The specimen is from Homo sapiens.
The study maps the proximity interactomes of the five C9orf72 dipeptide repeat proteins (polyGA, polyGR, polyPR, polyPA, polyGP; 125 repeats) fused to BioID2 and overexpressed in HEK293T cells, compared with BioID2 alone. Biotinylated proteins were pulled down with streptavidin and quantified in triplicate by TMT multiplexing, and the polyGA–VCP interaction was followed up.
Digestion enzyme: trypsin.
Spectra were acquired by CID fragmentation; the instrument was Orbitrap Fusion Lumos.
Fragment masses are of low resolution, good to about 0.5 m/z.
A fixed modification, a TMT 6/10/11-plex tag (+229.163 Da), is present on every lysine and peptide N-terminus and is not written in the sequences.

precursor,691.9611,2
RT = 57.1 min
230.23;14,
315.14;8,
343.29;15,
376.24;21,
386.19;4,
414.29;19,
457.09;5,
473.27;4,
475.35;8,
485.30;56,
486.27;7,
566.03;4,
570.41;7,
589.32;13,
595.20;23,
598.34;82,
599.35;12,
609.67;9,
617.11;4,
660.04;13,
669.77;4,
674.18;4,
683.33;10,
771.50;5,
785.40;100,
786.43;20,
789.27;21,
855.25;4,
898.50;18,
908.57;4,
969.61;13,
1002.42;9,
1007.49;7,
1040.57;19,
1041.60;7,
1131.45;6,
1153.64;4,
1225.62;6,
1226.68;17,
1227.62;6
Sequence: LAALPVNVK
Posterior probability: 0.99
Formula: C59[13C]8H117N13[15N]2O15
Theoretical neutral mass: 1381.9063 Da
Error: +1.0 ppm
Matched intensity: 72%
Cleavages seen: 7 of 8
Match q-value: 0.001
Taxon: Homo sapiens
Precursor neutral mass: 1381.908 Da
Explained peaks: 376.24 y1 +K, 475.35 y2 +V, 589.32 y3 +N, 785.40 y5 +PV, 898.50 y6 +L, 969.61 y7 +A, 1040.57 y8 +A, 343.29 b1 +L, 414.29 b2 +A, 485.30 b3 +A, 598.34 b4 +L, 908.57 b7 +PVN, 1007.49 b8 +V, 315.14 a1, 386.19 a2, 570.41 a4, 486.27 b3 13C, 599.35 b4 13C, 786.43 y5 13C, 1041.60 y8 13C